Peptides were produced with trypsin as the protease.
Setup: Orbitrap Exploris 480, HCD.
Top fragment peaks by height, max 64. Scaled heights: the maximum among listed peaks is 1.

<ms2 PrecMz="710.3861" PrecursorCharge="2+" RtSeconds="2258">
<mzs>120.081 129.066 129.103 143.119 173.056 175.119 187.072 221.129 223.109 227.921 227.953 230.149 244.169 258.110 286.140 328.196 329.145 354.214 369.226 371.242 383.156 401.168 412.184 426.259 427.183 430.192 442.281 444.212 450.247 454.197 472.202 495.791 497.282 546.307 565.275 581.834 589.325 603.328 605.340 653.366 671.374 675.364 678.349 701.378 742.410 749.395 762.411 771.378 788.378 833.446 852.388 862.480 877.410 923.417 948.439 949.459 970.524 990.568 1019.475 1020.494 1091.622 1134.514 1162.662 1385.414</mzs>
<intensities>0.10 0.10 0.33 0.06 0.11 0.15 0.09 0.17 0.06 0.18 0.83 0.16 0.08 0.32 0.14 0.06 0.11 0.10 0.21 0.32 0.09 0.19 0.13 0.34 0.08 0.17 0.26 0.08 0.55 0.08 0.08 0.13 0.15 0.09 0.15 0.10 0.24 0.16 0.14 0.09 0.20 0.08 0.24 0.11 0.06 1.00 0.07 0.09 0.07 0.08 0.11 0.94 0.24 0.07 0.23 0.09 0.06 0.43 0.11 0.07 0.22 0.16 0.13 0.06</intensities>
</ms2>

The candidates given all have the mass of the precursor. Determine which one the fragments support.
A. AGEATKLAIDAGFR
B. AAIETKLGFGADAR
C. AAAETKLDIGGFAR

Choose A, AGEATKLAIDAGFR.

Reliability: near certain, 99%
Matched peaks: 120.081 imm(F), 129.066 b2+, 175.119 y1+, 187.072 int GE, 230.149 int TK, 258.110 b3+, 329.145 b4+, 412.184 b5-H2O+, 430.192 b5+, 450.247 y4+, 495.791 y9++, 565.275 y5+, 581.834 y11++, 653.366 b7-H2O+, 671.374 b7+, 701.378 p-H2O++, 742.410 b8+, 749.395 y7+, 862.480 y8+, 970.524 b10+, 990.568 y9+, 1091.622 y10+, 1162.662 y11+